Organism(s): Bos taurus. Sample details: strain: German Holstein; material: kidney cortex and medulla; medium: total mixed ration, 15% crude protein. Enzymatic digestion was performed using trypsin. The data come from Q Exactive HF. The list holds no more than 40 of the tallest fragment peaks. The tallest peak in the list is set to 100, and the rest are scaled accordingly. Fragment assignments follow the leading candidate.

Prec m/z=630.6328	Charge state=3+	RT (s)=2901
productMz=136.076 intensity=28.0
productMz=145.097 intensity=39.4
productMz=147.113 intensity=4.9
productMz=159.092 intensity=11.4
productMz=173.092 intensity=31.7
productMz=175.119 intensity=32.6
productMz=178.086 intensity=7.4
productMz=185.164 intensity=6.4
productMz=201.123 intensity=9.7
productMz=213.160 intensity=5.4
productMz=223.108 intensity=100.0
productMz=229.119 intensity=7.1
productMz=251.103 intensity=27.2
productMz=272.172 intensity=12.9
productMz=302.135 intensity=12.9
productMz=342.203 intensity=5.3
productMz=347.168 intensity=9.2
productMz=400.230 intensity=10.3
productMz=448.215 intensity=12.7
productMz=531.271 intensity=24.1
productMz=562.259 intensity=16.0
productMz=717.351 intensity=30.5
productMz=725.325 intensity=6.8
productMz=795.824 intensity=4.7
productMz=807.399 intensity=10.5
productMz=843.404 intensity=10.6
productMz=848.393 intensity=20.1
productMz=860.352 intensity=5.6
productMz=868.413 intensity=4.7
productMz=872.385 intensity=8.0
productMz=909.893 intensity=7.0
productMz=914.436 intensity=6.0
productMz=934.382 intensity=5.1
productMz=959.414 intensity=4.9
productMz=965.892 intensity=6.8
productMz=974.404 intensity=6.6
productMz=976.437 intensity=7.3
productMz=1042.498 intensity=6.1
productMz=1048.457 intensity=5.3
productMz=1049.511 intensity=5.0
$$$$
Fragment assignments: y1 175.119, y2 272.172, y3 400.230, y4 531.271, y5 717.351, y6 848.393, b9 843.404, b10 914.436, b11 1042.498, y7-NH3 959.414, y16-H2O++ 872.385, imm(W) 159.092
Interpretation: KAPSVMN[Deamidated]GGAQMWMQPR
Estimated confidence: likely, 75%
Also possible: -
Observed mass: 1888.877 Da